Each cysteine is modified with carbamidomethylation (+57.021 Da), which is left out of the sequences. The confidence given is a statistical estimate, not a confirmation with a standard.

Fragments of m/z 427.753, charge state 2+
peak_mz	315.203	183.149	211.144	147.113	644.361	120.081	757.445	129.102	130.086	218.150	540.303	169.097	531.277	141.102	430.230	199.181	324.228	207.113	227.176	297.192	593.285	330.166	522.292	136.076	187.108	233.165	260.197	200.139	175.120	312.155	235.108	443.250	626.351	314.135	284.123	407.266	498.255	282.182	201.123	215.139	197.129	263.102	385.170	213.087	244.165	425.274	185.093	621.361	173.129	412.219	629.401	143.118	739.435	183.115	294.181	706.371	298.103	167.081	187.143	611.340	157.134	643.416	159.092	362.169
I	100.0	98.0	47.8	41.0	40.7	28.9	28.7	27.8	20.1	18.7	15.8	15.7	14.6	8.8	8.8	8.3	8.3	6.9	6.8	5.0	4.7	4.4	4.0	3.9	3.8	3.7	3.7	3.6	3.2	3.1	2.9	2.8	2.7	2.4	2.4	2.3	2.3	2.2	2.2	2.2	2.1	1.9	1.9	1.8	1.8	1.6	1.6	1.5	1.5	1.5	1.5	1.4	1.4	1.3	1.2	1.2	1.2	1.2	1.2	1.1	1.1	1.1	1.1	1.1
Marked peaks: 147.113 [y1] | 218.150 [y2] | 315.203 [y3] | 430.230 [y4] | 531.277 [y5] | 644.361 [y6] | 757.445 [y7] | 211.144 [b2] | 324.228 [b3] | 425.274 [b4] | 540.303 [b5] | 129.102 [y1-H2O] | 130.086 [y1-NH3] | 200.139 [y2-H2O] | 201.123 [y2-NH3] | 297.192 [y3-H2O] | 412.219 [y4-H2O] | 626.351 [y6-H2O] | 739.435 [y7-H2O] | 407.266 [b4-H2O] | 522.292 [b5-H2O] | 183.149 [a2] | 141.102 [int(PA-CO)] | 169.097 [int(PA)] | 185.093 [int(DP-CO)] | 187.143 [int(LT-CO)] | 197.129 [int(LT-H2O)] | 199.181 [int(LL-CO)] | 213.087 [int(DP)] | 215.139 [int(LT)] | 227.176 [int(LL)] | 284.123 [int(DPA)] | 312.155 [int(LTD-H2O)] | 314.135 [int(TDP)] | 330.166 [int(LTD)] | 385.170 [int(TDPA)] | 443.250 [int(LLTD)]
Interpretation: PLLTDPAK, probability 0.99
PTMs: none | Molecular formula: C39H67N9O12 | Backbone bonds with an ion: 7 of 7 | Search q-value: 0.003 | From protein: Epoxide hydrolase 1 (EPHX1L, E1C7F4) | Neutral mass: 853.491 Da | Cleavage: one end was not made by the enzyme | Order not shown by the fragments: none

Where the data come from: Proteolysis: trypsin. For these measurements the instrument was Q Exactive HF and fragmentation was done by HCD.